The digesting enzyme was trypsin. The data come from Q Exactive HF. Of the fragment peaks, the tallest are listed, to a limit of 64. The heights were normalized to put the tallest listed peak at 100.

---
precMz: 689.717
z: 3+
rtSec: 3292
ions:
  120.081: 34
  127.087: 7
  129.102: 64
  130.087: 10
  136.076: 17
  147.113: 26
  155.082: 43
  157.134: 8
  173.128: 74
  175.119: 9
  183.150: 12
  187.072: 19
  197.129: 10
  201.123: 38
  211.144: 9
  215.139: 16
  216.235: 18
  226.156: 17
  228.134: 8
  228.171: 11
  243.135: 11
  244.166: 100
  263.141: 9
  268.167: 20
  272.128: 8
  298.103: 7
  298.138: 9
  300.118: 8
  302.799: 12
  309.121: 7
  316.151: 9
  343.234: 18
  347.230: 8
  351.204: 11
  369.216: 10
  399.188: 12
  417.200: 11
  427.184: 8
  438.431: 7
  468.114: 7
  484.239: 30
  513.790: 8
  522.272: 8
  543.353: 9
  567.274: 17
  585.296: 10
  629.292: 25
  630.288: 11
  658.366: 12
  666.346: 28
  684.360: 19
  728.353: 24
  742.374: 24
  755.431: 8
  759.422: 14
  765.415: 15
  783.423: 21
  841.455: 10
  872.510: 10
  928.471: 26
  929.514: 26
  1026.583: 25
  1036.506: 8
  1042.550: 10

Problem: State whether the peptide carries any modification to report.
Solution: The answer is no.

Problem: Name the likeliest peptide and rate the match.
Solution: SIVKQGEGELPGLTDTVVPK
Confidence: firm
Not ruled out: none

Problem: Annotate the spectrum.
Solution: y1 +K at 147.113 | y2 +P at 244.166 | y3 +V at 343.234 | y5 +TV at 543.353 | y7 +TD at 759.422 | y8 +L at 872.510 | y10 +PG at 1026.583 | y10++ at 513.790 | b2 +SI at 201.123 | b9 at 928.471 | y1-H2O at 129.102 | y1-NH3 at 130.087 | y2-H2O at 226.156 | a2 at 173.128 | internal LPG at 268.167 | internal DTV-H2O at 298.138 | internal DTV at 316.151 | internal PGLT at 369.216 | internal TDTV at 417.200 | internal PGLTD at 484.239

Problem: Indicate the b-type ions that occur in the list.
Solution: b2 and b9.

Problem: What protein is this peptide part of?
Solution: 40S ribosomal protein S6 (An04g05850, A0A254TUX1, Aspergillus niger), residues 112 to 131 (other genes whose proteins hold it: 3).

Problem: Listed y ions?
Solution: y1, y2, y3, y5, y7, y8 and y10.

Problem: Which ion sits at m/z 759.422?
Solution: The annotation at m/z 759.422 is y7, which stands for the last 7 residues (TDTVVPK), charge 1+.